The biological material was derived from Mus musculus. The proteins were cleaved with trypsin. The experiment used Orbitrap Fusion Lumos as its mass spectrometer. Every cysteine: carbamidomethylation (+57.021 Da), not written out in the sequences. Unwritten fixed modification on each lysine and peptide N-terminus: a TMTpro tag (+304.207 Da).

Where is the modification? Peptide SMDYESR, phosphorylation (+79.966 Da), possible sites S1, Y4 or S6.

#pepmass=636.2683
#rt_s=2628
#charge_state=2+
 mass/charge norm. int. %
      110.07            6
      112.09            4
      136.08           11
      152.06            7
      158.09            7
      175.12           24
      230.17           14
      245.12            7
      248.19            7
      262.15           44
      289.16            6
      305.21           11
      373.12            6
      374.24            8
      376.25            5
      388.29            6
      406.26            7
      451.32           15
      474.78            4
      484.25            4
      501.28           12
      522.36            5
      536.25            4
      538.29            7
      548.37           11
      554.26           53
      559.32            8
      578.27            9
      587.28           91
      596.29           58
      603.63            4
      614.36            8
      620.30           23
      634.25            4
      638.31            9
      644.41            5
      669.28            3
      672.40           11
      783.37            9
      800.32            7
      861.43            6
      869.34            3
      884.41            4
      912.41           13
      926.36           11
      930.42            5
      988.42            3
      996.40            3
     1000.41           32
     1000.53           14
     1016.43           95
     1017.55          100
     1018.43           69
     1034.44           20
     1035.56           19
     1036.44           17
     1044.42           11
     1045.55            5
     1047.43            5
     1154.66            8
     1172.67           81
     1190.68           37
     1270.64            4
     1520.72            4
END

Ion(s) y4 at 554.26, y5 at 669.28 and y6 at 800.32: match for S1, no match for Y4. The assignment to S1 agrees with y2 at 262.15, y4 at 554.26 and y6 at 800.32, while the assignment to S6 does not. The residue carrying it is S1: S[Phospho]MDYESR.

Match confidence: 99%
Ion assignments: 112.09 immonium R-17 | 136.08 immonium Y | 158.09 y1-17 | 175.12 y1 | 245.12 y2-17 | 262.15 y2 | 305.21 tag ion | 536.25 y4-18 | 554.26 y4 | 587.28 precursor-98^2 | 620.30 b3-98 | 669.28 y5 | 783.37 b4-98 | 800.32 y6 | 912.41 b5-98